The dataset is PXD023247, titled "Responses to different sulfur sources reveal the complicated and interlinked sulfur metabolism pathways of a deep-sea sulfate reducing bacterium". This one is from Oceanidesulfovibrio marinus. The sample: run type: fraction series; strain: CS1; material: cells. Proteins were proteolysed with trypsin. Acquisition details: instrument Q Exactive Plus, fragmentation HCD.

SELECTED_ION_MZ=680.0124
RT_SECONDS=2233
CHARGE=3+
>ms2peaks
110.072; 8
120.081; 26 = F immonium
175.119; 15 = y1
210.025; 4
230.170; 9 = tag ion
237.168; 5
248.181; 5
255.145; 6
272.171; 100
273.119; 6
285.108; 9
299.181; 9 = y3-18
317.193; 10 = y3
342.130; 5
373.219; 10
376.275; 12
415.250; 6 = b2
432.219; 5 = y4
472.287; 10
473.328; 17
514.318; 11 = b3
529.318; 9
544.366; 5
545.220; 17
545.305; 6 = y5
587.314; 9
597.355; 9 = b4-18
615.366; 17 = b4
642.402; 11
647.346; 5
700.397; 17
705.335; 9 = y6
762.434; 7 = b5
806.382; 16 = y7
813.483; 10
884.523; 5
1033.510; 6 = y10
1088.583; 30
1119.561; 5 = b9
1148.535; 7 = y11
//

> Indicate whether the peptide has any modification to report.
Yes, record a TMT 6/10/11-plex tag on the N-terminus, deamidation on N7 and carbamidomethylation on C12.

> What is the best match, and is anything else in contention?
[+229.1629]-ANVTFQN[+0.9840]GGLTC[+57.0215]IDAAR
Assignment confidence: secure

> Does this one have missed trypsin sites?
No missed cleavages.

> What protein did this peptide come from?
Histidine phosphatase family protein (DQK91_11975, A0A6P1ZIA5), residues 184 to 200.